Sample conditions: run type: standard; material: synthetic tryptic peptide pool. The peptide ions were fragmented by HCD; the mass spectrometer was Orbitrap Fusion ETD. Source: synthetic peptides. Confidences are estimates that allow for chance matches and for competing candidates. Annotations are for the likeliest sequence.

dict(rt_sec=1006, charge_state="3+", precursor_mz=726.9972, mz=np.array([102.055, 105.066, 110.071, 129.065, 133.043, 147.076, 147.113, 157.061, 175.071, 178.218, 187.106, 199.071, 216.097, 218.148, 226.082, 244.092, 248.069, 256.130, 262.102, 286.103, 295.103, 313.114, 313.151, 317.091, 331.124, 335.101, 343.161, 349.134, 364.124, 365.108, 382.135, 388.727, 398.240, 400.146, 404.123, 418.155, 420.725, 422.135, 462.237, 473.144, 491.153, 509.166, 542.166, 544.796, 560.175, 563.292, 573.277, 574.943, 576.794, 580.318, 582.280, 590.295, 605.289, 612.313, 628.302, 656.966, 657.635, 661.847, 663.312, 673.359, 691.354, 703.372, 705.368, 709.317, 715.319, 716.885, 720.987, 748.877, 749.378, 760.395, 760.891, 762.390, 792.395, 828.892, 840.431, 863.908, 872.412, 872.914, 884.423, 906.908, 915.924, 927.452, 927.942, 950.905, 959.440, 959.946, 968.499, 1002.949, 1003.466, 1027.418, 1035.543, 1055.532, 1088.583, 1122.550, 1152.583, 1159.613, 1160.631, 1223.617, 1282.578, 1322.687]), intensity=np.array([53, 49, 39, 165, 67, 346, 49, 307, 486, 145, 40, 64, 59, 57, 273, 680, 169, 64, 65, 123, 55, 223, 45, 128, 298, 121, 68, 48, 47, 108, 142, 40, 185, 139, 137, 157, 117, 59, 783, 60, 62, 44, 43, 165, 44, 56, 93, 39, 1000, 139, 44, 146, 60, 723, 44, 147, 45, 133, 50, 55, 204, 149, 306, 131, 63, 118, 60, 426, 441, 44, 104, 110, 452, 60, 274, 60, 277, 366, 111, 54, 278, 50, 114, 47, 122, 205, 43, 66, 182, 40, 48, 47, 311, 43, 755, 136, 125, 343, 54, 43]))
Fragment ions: 110.071 [imm. H]; 133.043 [imm. C(cam)]; 147.076 [a2]; 147.113 [y1]; 157.061 [b2-H2O]; 175.071 [b2]; 187.106 [int SV]; 216.097 [int SQ]; 218.148 [y2]; 244.092 [b3-H2O]; 248.069 [int SC[+57.0215]]; 256.130 [int APS]; 262.102 [b3]; 313.151 [int PSQ]; 317.091 [int SSC[+57.0215]-H2O]; 331.124 [b4-H2O]; 335.101 [int SSC[+57.0215]]; 349.134 [b4]; 388.727 [y7-CH4SO²⁺]; 398.240 [y4-CH4SO]; 418.155 [b5-H2O]; 420.725 [y7²⁺]; 422.135 [int SSSC[+57.0215]]; 462.237 [y4]; 544.796 [y10-CH4SO²⁺]; 563.292 [int PSQHL]; 576.794 [y10²⁺]; 580.318 [y11-CH4SO²⁺]; 590.295 [y5]; 612.313 [y11²⁺]; 661.847 [y12²⁺]; 673.359 [y13-CH4SO²⁺]; 691.354 [int PSQHLQ]; 703.372 [y6]; 705.368 [y13²⁺]; 716.885 [y14-CH4SO²⁺]; 720.987 [precursor-H2O³⁺]; 748.877 [y14²⁺]; 749.378 [y14²⁺ M+1]; 760.395 [y15-CH4SO²⁺]; 792.395 [y15²⁺]; 840.431 [y7]; 872.412 [y16²⁺]; 872.914 [y16²⁺ M+1]; 915.924 [y17²⁺]; 927.452 [y18-CH4SO²⁺]; 959.440 [y18²⁺]; 959.946 [y18²⁺ M+1]; 968.499 [y8]; 1002.949 [y19²⁺]; 1055.532 [y9]; 1088.583 [y10-CH4SO]; 1152.583 [y10]; 1159.613 [y11-CH4SO]; 1160.631 [y11-CH4SO M+1]; 1223.617 [y11]; 1322.687 [y12]
First choice: SSSSSC[+57.0215]SSSVAPSQHLQPM[+15.9949]AK
Est. probability: 99%
Mods: carbamidomethylation on C6 and oxidation on M19; Monoisotopic mass: 2177.9681 Da; Mass error: +0.8 ppm; Cleavages seen: 18 of 20; Order taken from the database: P18-M19